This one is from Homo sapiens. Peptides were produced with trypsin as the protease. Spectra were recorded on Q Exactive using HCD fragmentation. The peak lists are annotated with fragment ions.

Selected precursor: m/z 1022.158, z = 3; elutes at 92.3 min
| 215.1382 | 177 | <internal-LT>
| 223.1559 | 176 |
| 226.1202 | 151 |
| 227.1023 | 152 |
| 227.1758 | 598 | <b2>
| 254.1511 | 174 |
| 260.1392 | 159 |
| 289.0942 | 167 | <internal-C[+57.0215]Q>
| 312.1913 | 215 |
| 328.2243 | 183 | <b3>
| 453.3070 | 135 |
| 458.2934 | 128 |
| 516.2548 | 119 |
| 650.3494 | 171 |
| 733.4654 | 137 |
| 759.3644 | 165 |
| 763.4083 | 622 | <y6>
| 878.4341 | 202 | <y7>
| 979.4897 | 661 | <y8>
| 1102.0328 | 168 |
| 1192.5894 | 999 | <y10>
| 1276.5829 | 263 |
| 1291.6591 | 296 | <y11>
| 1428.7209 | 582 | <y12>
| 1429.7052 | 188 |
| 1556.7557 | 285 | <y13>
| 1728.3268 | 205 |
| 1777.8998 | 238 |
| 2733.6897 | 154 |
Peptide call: LLTWC[+57.0215]QQQTEGYQHVNVTDLTTSWR (90%)
Chemical formula: C134H202N38O43S